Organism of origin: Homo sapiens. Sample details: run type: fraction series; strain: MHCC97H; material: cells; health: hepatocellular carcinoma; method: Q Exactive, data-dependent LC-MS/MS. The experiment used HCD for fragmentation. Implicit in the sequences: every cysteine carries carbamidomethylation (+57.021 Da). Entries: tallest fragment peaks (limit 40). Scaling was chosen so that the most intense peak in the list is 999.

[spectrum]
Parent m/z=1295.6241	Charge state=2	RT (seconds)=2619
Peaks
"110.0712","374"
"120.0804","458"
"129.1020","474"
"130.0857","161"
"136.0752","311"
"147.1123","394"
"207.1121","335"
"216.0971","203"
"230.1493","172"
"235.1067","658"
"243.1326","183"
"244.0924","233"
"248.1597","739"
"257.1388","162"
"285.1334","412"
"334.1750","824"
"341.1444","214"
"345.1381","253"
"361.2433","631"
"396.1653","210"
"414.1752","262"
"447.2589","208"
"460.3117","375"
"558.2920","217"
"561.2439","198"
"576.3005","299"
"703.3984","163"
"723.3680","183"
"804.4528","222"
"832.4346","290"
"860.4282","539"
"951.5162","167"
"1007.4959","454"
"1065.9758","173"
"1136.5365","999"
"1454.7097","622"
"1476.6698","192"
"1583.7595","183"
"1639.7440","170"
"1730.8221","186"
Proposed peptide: SFVLEFHFEPNEYFTNEVLTK, 0.99
Chemical formula: C123H172N26O36 | Theoretical neutral mass: 2589.2428 Da | Matched intensity: 98% | Organism: Homo sapiens | Neutral mass: 2589.234 Da | Order taken from the database: S1-F2, P10-E12, F14-T15, N16-E17
Peaks accounted for: 1136.5365 (b9+); 334.1750 (b3+); 248.1597 (y2+); 235.1067 (b2+); 361.2433 (y3+); 1454.7097 (y12+); 860.4282 (b7+); 129.1020 (y1-H2O+); 120.0804 (F immonium); 1007.4959 (b8+); 285.1334 (int(FH)); 147.1123 (y1+); 460.3117 (y4+); 110.0712 (H immonium); 207.1121 (a2+); 136.0752 (Y immonium); 576.3005 (b5+); 832.4346 (a7+); 414.1752 (int(EFH)); 345.1381 (int(TNE)); 244.0924 (int(NE)); 558.2920 (b5-H2O+); 341.1444 (int(EPN)); 396.1653 (int(EFH-H2O)); 447.2589 (b4+); 216.0971 (int(TN)); 561.2439 (int(EFHF)); 1476.6698 (b12+); 1730.8221 (y14+); 1583.7595 (y13+); 243.1326 (int(LE)); 723.3680 (b6+); 1065.9758 (b17++); 230.1493 (y2-H2O+); 1639.7440 (b13+); 951.5162 (y8+); 703.3984 (y6+); 257.1388 (int(FH-CO)); 130.0857 (y1-NH3+)